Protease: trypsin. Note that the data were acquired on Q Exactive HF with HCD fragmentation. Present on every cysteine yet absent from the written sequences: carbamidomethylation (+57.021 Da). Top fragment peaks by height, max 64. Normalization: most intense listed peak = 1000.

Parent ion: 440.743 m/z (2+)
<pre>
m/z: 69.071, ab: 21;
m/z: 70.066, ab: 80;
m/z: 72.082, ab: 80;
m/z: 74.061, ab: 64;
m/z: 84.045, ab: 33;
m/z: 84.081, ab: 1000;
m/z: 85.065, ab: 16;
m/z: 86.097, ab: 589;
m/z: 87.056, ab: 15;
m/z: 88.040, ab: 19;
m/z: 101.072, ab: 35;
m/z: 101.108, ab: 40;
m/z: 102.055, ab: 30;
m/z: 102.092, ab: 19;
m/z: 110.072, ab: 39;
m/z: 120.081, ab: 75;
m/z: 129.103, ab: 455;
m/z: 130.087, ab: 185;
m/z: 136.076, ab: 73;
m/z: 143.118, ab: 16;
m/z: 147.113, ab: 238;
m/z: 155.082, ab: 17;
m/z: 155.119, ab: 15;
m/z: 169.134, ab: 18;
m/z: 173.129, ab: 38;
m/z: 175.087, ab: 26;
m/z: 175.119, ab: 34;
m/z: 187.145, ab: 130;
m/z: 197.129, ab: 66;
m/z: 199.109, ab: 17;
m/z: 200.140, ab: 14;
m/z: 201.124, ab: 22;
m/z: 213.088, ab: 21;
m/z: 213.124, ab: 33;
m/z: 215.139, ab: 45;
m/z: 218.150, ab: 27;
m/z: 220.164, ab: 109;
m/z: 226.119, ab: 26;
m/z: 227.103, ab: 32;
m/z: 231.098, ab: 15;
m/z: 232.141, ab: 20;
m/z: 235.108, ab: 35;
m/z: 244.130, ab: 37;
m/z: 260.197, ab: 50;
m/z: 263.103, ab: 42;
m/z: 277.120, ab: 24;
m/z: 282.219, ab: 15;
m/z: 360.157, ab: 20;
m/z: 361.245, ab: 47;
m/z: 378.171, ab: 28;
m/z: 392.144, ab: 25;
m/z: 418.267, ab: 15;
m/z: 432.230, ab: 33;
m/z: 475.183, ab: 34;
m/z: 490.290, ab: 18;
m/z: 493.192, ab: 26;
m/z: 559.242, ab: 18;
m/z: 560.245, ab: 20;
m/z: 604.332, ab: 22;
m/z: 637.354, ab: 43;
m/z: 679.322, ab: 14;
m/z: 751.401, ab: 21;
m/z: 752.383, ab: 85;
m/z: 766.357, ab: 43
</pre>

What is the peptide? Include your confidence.
KDFETLK (almost certain)

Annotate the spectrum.
immonium K-NH3 84.08
immonium L/I 86.10
y1-H2O 129.10
y1 147.11
y1-NH3 130.09
y6 752.38
immonium F 120.08
immonium T 74.06
y2 260.20
y3 361.25
y5 637.35
a1 101.11
b2 244.13
immonium E-H2O 84.05
parent-NH3 2+ 432.23
b2-NH3 227.10
immonium E 102.06
int DFET 493.19
b2-H2O 226.12
int DFE 392.14
immonium D 88.04
y4 490.29

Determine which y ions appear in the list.
y1, y2, y3, y4, y5 and y6.

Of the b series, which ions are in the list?
b2.